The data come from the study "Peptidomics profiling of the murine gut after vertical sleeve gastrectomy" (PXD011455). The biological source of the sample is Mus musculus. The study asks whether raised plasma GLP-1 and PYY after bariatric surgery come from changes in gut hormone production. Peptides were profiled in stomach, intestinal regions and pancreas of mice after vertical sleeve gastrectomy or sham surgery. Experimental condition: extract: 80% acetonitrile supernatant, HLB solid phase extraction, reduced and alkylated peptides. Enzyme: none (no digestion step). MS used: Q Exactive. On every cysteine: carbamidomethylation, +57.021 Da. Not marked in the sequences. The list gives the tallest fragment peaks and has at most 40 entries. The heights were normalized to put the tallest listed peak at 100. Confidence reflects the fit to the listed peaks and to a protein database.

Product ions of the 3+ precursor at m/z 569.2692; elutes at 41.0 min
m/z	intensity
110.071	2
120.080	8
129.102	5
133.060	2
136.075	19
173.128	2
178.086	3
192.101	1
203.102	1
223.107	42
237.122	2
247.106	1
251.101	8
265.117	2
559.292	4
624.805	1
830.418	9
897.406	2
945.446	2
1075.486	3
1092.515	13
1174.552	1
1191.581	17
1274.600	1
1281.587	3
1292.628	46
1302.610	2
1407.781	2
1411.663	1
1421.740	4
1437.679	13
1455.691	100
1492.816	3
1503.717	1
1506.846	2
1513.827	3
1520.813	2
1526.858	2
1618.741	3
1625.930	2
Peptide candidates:
- SYYTVFDRDNNRVG (high)
Modified residues: none; Calculated monoisotopic mass: 1704.7856 Da; Share of listed intensity explained: 86%; Bonds covered: 8 of 13; Protein's organism: Mus musculus
Annotated peaks:
imm. F 120.080
imm. Y 136.075
a2 223.107
internal-YT-CO 237.122
internal-YT-H2O 247.106
b2 251.101
internal-YT 265.117
y5 559.292
y7 830.418
y8 945.446
y9-NH3 1075.486
y9 1092.515
y10-NH3 1174.552
y10 1191.581
y11 1292.628
y12-H2O 1437.679
y12 1455.691
y13 1618.741